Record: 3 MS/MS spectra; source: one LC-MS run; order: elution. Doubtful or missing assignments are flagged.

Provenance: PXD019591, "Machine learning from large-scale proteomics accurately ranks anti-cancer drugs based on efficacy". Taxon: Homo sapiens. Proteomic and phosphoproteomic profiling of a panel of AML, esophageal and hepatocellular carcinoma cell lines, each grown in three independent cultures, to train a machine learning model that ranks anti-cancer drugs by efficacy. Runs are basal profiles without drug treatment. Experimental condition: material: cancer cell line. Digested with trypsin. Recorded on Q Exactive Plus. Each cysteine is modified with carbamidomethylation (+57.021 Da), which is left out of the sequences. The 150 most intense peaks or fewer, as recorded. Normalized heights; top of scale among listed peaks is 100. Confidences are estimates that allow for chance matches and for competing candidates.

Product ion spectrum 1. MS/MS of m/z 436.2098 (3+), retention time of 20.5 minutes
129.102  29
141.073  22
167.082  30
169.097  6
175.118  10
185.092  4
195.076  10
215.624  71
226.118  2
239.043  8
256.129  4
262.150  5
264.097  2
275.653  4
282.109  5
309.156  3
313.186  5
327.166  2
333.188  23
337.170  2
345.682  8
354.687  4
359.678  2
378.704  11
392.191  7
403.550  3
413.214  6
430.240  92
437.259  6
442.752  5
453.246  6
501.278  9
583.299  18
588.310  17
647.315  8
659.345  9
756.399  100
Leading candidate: AS[+79.9663]PSKPASAPASR
Confidence: likely
Alternative assignments: ASPS[+79.9663]KPASAPASR (long shot)
These differ only in where the modification sits.
Peaks accounted for under the best match: int. PS-H2O (167.082); int. PA (169.097); y1+ (175.118); int. PS (185.092); y4++ (215.624); b2+ (239.043); int. PAS (256.129); y2+ (262.150); b6-H3PO4++ (275.653); int. PSK (313.186); int. PASA (327.166); y3+ (333.188); b8-H3PO4++ (354.687); y8++ (378.704); precursor-H3PO4+++ (403.550); y4-NH3+ (413.214); y4+ (430.240); y9++ (442.752); b5-H3PO4+ (453.246); y5+ (501.278); y6+ (588.310); y7+ (659.345); y8+ (756.399)

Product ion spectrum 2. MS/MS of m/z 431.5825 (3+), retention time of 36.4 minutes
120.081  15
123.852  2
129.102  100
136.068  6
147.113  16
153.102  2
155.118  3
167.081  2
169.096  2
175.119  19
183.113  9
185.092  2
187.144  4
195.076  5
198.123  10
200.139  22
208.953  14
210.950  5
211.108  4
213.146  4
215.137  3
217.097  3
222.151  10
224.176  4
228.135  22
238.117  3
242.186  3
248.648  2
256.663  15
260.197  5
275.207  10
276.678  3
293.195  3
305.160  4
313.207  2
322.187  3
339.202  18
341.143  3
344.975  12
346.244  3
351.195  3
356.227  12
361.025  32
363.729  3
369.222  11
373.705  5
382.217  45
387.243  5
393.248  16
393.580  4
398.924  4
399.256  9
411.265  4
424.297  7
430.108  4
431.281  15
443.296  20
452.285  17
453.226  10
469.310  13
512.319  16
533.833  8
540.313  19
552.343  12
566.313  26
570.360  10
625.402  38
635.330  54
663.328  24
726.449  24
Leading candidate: KLNLTLS[+79.9663]PAKK
Confidence: near certain
Peaks accounted for: y1-H2O+ (129.102); y1+ (147.113); y4++ (222.151); b2-H2O+ (224.176); b2+ (242.186); y5-H3PO4++ (256.663); y2+ (275.207); b5-H2O++ (276.678); y6-H3PO4++ (313.207); b3-NH3+ (339.202); y3+ (346.244); b3+ (356.227); y7-H3PO4++ (363.729); precursor-H3PO4+++ (398.924); y4+ (443.296); b4-NH3+ (452.285); b4+ (469.310); y5-H3PO4+ (512.319); y10-H3PO4++ (533.833); b5-H2O+ (552.343); b5+ (570.360); y6-H3PO4+ (625.402); y7-H3PO4+ (726.449)

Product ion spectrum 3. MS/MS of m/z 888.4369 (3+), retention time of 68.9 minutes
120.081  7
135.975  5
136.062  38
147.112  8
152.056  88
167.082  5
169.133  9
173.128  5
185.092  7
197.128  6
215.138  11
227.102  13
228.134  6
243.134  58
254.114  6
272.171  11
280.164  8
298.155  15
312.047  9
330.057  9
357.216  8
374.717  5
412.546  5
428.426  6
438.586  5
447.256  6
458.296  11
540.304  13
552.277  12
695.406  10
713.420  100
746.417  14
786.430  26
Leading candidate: IEIPVTPTGQS[+79.9663]VPSS[+79.9663]PSIPGTPTLK
Confidence: long shot
Alternative assignments: IEIPVTPTGQSVPS[+79.9663]S[+79.9663]PSIPGTPTLK (long shot); IEIPVT[+79.9663]PTGQSVPSS[+79.9663]PSIPGTPTLK (long shot); IEIPVTPTGQSVPSS[+79.9663]PS[+79.9663]IPGTPTLK (long shot)
These differ only in where the modification sits.
Peaks accounted for under the best match: y1+ (147.112); int. PS-H2O (167.082); int. PV-CO (169.133); int. PS (185.092); int. PV (197.128); a2+ (215.138); b2+ (243.134); y7++ (357.216); y4+ (458.296); y11-H3PO4++ (540.304); y7-H2O+ (695.406); y7+ (713.420)